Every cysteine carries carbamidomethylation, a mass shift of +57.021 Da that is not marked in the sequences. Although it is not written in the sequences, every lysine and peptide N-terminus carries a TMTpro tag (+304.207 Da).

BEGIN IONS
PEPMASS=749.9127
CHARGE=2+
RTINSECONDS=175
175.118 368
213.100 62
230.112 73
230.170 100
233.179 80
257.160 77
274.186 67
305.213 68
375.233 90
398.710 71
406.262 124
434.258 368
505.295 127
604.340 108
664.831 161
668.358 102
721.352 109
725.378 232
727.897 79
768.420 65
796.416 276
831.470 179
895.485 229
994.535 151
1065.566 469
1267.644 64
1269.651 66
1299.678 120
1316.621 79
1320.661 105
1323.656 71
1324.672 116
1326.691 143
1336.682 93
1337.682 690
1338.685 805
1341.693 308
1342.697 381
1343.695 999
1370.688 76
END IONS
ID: EAYGAVTQTVR, probability 0.99
Molecular formula: C59[13C]7H108N16[15N]2O21
Theoretical neutral mass: 1497.8112 Da
Bond coverage: 9 of 10
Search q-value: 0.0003
Neutral mass: 1497.811 Da
Stretches of unproven order: T7-Q8
Peak labels: 175.12 -> y1, 257.16 -> y2-NH3, 274.19 -> y2, 305.21 -> cleaved tag, 375.23 -> y3, 406.26 -> a1, 434.26 -> b1, 505.30 -> b2, 604.34 -> y5, 668.36 -> b3, 725.38 -> b4, 768.42 -> a5, 796.42 -> b5, 831.47 -> y8, 895.49 -> b6, 994.54 -> y9, 1065.57 -> y10

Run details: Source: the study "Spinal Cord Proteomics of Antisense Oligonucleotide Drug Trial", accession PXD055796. The material is from Homo sapiens. Recorded for this sample: run type: fraction series; material: spinal cord tissue; extract: high-pH reversed-phase peptide fraction; fraction: 62. Proteolytic enzyme: trypsin. Acquired on Orbitrap Astral with HCD.